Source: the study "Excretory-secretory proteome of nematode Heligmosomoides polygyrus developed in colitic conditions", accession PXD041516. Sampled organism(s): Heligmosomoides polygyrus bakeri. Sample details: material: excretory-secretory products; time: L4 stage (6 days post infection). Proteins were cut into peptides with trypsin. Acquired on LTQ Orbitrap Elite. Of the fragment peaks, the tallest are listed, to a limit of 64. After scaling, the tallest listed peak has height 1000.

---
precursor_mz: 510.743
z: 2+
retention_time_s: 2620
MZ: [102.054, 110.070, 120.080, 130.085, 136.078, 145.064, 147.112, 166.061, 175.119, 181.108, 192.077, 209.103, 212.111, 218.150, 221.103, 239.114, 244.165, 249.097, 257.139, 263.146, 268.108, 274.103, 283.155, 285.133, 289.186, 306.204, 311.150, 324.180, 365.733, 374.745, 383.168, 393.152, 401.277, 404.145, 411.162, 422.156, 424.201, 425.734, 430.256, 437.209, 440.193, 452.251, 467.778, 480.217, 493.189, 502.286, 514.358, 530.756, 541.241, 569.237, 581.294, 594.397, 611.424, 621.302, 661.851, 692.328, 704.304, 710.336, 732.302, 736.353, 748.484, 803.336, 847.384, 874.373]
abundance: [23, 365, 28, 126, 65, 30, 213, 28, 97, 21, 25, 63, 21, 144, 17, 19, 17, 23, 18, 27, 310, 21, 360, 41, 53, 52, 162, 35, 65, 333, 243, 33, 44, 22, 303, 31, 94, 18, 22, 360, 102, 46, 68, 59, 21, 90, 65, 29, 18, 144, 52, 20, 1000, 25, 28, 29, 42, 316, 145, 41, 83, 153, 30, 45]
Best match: (+26)-FHEEYAAK [fairly confident]
Intensity explained: 42%
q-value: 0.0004
Protein's organism: Heligmosomoides polygyrus
Neutral mass: 1019.471 Da
Fragment annotation:
- 110.070: immonium H
- 283.155: a2
- 710.336: y6
- 147.112: y1
- 311.150: b2
- 803.336: b6
- 732.302: b5
- 218.150: y2
- 569.237: b4
- 130.085: y1-NH3
- 440.193: b3
- 424.201: y7++
- 136.078: immonium Y
- 289.186: y3
- 581.294: y5
- 452.251: y4
- 874.373: b7
- 704.304: a5
- 422.156: int(EEY)
- 692.328: y6-H2O
- 120.080: immonium F
- 102.054: immonium E
- 404.145: int(EEY-H2O)
- 541.241: a4